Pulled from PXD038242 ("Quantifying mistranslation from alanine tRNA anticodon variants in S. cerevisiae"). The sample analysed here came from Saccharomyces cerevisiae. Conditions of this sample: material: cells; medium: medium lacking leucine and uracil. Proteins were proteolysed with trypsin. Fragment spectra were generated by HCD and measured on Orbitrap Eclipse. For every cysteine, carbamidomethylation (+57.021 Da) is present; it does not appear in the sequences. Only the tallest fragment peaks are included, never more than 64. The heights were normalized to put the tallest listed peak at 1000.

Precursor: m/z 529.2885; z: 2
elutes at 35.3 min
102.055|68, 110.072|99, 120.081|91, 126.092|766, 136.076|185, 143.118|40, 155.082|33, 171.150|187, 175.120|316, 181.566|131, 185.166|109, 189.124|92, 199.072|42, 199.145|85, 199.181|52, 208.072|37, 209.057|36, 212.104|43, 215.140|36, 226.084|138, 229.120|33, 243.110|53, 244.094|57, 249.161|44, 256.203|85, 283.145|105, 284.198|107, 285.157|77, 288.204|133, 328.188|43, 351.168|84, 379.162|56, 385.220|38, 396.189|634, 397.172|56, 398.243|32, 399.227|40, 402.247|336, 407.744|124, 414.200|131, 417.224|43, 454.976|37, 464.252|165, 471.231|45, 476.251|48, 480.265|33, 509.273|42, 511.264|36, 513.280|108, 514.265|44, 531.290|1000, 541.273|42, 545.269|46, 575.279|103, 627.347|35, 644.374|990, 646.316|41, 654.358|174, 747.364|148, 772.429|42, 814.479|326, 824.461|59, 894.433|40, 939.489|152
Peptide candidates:
#1 ENK[Acetyl]LENLR: secure, 99%
PTMs: acetylation on K3 | Explained intensity: 66% | Species: Saccharomyces cerevisiae | Precursor neutral mass: 1056.562 Da | Stretches of unproven order: E1-N2
Peak identities: 175.12 y1 | 288.20 y2 | 402.25 y3 | 531.29 y4 | 644.37 y5 | 814.48 y6 | 407.74 y6(2+) | 244.09 b2 | 414.20 b3 | 385.22 y3-NH3 | 513.28 y4-H2O | 514.27 y4-NH3 | 627.35 y5-NH3 | 399.23 y6-NH3(2+) | 226.08 b2-H2O | 396.19 b3-H2O | 397.17 b3-NH3 | 509.27 b4-H2O | 102.06 a1 | 256.20 internal K[Acetyl]L-CO | 284.20 internal K[Acetyl]L | 285.16 internal NK[Acetyl] | 398.24 internal NK[Acetyl]L | 126.09 Imm-K(ac)-NH3 | 143.12 Imm-K(ac)